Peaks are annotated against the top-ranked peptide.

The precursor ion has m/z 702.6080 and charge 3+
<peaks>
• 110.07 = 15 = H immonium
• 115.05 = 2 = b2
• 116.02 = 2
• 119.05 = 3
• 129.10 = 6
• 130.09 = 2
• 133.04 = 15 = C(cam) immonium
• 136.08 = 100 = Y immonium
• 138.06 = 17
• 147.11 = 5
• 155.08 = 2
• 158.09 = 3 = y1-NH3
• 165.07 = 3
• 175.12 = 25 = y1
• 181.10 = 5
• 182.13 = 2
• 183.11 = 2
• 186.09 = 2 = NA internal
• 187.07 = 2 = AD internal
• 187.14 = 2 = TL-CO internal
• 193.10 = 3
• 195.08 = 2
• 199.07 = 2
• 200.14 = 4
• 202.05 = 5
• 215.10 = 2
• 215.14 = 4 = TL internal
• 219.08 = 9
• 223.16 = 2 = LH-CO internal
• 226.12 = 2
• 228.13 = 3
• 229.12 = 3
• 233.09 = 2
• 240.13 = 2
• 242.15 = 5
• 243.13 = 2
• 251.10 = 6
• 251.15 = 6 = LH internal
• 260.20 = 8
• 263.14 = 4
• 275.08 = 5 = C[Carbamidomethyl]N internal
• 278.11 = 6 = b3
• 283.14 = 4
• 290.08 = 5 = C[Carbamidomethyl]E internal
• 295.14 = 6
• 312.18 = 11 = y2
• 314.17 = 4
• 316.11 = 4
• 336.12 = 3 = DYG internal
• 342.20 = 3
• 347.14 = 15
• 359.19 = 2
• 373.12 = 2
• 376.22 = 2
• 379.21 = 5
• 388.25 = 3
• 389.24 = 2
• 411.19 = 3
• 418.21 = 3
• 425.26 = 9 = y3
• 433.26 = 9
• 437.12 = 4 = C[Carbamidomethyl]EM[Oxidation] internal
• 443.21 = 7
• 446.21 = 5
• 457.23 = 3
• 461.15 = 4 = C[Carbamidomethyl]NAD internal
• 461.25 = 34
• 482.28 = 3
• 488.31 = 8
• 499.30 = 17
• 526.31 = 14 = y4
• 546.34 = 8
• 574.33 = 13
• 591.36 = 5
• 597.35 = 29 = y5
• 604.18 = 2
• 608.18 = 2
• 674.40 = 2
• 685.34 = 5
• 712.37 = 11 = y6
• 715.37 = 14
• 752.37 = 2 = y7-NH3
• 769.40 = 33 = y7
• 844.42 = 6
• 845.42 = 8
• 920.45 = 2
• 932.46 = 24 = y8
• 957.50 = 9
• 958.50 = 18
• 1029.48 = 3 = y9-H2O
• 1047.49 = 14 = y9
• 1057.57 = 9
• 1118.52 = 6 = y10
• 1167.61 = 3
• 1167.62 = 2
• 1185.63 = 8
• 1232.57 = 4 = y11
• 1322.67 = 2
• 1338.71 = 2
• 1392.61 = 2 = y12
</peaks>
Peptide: GGYC[Carbamidomethyl]EM[Oxidation]C[Carbamidomethyl]NADYGDATLHR (almost certain, 99%)
PTMs: carbamidomethylation on C4, oxidation on M6 and carbamidomethylation on C7
Chemical formula: C84H124N26O32S3
Share of listed intensity explained: 49%
Bonds covered: 14 of 17
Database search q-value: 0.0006
Order not fixed by the main ion series: C4-M6

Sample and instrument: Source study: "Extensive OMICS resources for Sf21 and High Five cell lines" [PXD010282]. Species in the dataset: Spodoptera frugiperda and Trichoplusia ni. Recorded for this sample: strain: Sf21; material: cells; extract: tryptic peptides, high pH reversed-phase prefractionated; method: MaxQuant Andromeda peak list, HCD FTMS. The digesting enzyme was trypsin. These are deconvoluted peaks, so an ion of higher charge, the precursor included, can appear at its 1+ m/z.